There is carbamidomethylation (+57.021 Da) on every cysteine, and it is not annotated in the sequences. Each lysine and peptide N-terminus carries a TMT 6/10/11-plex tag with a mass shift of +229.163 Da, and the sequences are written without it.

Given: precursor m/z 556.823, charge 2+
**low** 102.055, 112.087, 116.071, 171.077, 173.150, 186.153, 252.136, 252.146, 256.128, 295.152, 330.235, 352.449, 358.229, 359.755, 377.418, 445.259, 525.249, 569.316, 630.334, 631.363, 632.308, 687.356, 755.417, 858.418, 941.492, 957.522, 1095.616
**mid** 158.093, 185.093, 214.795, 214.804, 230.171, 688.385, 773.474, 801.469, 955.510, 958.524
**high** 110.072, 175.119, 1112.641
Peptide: QSVSGLHR (prob. 0.99)
Chemical formula: C44[13C]4H82N15[15N]O14; Matched intensity: 62%; Bonds covered: 7 of 7; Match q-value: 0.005; Protein: Leucine-rich repeat-containing protein 47 (LRRC47, Q8N1G4); Position in protein: 430-437; Taxon: Homo sapiens; Measured neutral mass: 1111.631 Da
Annotation: Imm-H = 110.072, Imm-R-NH3 = 112.087, y(1)-NH3 = 158.093, y(1) = 175.119, intact tag = 230.171, y(2)-NH3 = 295.152, a(1) = 330.235, b(1) = 358.229, b(2) = 445.259, y(5) = 569.316, b(4) = 631.363, b(5) = 688.385, y(7) = 755.417, a(6) = 773.474, b(6) = 801.469, parent = 1112.641

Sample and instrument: The sample is from Homo sapiens. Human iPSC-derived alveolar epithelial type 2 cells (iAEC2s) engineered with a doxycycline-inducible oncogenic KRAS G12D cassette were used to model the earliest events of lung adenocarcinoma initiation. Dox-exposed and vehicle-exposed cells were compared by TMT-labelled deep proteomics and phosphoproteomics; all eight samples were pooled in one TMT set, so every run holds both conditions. The protein sample was treated with trypsin for digestion. For these measurements the instrument was Q Exactive HF-X. Fragment m/z values are singly charged equivalents where a charge could be assigned, and as recorded otherwise.